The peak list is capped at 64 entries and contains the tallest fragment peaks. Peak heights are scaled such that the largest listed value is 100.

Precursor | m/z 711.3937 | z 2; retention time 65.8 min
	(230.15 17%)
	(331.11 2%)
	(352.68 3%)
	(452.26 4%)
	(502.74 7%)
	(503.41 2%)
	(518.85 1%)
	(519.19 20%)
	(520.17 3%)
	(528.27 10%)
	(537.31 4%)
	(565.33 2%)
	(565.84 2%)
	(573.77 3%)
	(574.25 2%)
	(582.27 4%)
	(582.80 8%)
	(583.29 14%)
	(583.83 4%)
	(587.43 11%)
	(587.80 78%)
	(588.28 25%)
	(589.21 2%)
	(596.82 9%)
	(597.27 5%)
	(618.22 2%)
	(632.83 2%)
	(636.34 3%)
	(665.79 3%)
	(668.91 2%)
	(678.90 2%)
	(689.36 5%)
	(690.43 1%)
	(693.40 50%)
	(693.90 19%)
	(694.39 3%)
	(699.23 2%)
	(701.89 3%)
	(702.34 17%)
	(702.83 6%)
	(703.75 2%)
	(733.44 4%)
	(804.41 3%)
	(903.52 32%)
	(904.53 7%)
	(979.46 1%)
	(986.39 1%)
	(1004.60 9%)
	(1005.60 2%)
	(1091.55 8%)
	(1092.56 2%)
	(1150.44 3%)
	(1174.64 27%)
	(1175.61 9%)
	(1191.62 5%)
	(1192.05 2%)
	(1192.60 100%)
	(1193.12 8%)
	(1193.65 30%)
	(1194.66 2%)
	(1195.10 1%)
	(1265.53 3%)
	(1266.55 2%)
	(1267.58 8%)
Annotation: 230.15 y2 +PN, 331.11 y3 +T, 519.19 y5 +TS, 618.22 y6 +V, 689.36 y7 +A, 733.44 b4, 804.41 b5 +A, 903.52 b6 +V, 1004.60 b7 +T, 1091.55 b8 +S, 1192.60 b9 +T, 1174.64 b9-H2O, 702.34 parent-H2O++, 520.17 y5 isotope, 690.43 y7 isotope, 904.53 b6 isotope, 1005.60 b7 isotope, 1092.56 b8 isotope, 1175.61 b9-H2O isotope
Best candidate: (tmtpro)-EVTVAVTSTPN
Match probability: 0.99
PTMs: a TMTpro tag on the N-terminus
Monoisotopic mass: 1420.7734 Da
Precursor error: -0.4 ppm
Bonds covered: 6 of 10
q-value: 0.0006
Source protein: Protein-glutamine gamma-glutamyltransferase 4 (TGM4, A0A5F8AHV0)
Location: 100-110
Measured neutral mass: 1420.773 Da
Termini: one end was not made by the enzyme
Order not shown by the fragments: E1-V4, P10-N11

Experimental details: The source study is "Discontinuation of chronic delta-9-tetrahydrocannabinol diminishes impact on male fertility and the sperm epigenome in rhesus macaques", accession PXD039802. Species of origin: Macaca mulatta. Sample details: run type: fraction series; material: seminal fluid; mixed conditions: pre-THC, moderate THC, heavy THC and post-discontinuation samples plus pooled reference. Proteolysis: trypsin. Mass spectrometer used: Orbitrap Fusion. Fragment masses are of low resolution, good to about 0.5 m/z.